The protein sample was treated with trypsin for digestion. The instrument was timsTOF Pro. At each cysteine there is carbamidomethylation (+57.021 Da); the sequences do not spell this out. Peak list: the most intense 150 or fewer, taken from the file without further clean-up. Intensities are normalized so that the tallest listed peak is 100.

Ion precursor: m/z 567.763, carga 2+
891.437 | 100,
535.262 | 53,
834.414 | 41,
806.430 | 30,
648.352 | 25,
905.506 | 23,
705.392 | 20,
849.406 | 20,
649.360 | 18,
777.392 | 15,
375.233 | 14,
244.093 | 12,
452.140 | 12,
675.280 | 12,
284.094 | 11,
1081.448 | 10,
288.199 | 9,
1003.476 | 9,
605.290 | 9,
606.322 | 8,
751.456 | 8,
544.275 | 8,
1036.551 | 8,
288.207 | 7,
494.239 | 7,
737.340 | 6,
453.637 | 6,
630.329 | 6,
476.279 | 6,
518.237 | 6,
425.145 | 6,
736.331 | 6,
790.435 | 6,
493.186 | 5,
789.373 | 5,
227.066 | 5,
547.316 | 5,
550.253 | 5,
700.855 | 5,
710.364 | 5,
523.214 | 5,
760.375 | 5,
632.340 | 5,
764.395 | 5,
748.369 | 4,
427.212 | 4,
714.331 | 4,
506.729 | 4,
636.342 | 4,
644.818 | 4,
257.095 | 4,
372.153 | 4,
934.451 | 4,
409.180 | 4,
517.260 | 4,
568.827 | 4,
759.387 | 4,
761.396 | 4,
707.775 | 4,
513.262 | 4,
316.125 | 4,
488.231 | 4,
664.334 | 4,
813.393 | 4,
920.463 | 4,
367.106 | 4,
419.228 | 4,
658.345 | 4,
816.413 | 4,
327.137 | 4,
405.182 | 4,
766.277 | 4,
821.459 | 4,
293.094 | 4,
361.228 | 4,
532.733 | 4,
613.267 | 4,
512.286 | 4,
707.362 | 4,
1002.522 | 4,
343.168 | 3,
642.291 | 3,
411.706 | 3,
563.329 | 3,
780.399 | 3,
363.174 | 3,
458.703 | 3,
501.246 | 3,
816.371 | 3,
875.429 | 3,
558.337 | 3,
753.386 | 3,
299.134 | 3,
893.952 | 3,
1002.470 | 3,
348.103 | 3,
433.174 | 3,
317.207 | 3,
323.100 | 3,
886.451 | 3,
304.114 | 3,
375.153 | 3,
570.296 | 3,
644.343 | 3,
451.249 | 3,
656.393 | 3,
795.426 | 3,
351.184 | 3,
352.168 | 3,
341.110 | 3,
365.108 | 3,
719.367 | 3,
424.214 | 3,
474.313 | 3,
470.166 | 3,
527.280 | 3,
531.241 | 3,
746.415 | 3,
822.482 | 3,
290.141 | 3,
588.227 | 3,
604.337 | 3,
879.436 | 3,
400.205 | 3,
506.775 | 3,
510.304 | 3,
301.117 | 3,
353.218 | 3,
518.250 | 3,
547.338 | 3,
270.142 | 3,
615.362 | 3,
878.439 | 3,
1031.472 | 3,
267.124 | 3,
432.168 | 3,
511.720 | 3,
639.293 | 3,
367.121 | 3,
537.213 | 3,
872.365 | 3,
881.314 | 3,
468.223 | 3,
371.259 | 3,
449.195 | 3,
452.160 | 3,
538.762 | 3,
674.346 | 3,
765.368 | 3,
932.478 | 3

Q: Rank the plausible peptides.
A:
1. DQGGELCSLR [99%]

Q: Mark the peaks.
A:
227.066 b2-NH3
244.093 b2
288.199 y2
301.117 b3
341.110 b4-NH3
372.153 internal-QGGE
375.233 y3
501.246 y9-H2O++
517.260 y4-H2O
518.237 y4-NH3
535.262 y4
630.329 y5-H2O
648.352 y5
649.360 y5 M+1
759.387 y6-H2O
760.375 y6-NH3
777.392 y6
816.413 y7-H2O
834.414 y7
891.437 y8
1002.470 y9-NH3
Probable second peptide in the scan: VMVTTGGTTLR/2 at m/z 568.31, with y5 547.316, y6 604.337, y7 705.392, y9 905.506, y10 1036.551